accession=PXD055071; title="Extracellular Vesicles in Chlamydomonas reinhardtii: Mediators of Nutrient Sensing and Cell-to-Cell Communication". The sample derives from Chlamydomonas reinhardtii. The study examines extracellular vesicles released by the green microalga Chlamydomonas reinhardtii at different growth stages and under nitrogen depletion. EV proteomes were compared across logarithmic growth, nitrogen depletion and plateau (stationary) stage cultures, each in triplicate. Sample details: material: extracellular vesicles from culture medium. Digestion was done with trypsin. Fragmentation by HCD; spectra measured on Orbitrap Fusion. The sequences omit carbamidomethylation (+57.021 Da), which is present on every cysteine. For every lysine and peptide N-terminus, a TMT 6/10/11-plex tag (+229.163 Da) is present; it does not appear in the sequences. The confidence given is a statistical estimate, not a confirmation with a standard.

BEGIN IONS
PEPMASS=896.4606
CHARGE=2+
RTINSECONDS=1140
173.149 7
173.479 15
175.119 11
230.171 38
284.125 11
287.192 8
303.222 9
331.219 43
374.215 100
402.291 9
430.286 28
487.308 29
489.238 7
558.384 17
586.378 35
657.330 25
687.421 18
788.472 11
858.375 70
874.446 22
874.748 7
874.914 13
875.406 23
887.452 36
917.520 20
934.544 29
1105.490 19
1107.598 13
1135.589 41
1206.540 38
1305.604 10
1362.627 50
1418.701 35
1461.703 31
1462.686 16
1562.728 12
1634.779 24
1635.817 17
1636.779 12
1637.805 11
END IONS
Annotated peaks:
ion	m/z
y1 +R	175.119
y4 +AAG	374.215
y5 +D	489.238
y7 +PA	657.330
y8 +W[Dioxidation]	875.406
y10 +TE	1105.490
y11 +T	1206.540
y12 +V	1305.604
y13 +G	1362.627
y14 +V	1461.703
b1 +T	331.219
b2 +V	430.286
b3 +G	487.308
b4 +V	586.378
b5 +T	687.421
b6 +T	788.472
b7 +E	917.520
b8 +W[Dioxidation]	1135.589
b11 +PAD	1418.701
y8-NH3	858.375
a1	303.222
a2	402.291
a4	558.384
precursor-H2O 2+	887.452
internal-PAD	284.125
intact tag	230.171
Likeliest peptide: TVGVTTEW[Dioxidation]PADAAGR, probability 90%
PTMs: dioxidation on W8 | Precursor error: +3.6 ppm | Matched intensity: 79% | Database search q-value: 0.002 | From protein: PBP domain-containing protein (CHLRE_15g635067v5, A0A2K3CWD5) | Protein's organism: Chlamydomonas reinhardtii | Neutral mass: 1790.907 Da